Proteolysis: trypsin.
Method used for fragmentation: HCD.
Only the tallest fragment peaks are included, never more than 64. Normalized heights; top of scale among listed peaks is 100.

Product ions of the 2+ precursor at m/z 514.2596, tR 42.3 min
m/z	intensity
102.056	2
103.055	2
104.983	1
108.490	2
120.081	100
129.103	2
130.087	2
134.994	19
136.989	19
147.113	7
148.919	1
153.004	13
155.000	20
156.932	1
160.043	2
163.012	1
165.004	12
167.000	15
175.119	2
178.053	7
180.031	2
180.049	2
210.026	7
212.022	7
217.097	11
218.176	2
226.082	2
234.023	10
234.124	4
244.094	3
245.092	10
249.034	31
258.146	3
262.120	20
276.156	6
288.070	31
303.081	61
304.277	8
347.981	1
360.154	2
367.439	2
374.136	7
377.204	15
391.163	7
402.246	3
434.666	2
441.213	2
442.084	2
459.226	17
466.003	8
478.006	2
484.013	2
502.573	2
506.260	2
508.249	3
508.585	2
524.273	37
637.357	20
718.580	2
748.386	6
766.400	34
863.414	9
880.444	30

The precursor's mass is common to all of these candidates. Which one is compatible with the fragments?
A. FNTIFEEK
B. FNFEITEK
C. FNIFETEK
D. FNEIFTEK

The answer is D.

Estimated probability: 99%
Assigned peaks:
* 102.056 = immonium E
* 120.081 = immonium F
* 129.103 = y1-H2O
* 130.087 = y1-NH3
* 147.113 = y1
* 226.082 = NE-H2O internal
* 234.124 = a2
* 244.094 = NE internal
* 245.092 = b2-NH3
* 258.146 = y2-H2O
* 262.120 = b2
* 276.156 = y2
* 374.136 = b3-NH3
* 377.204 = y3
* 391.163 = b3
* 506.260 = y4-H2O
* 524.273 = y4
* 637.357 = y5
* 748.386 = y6-H2O
* 766.400 = y6
* 863.414 = y7-NH3
* 880.444 = y7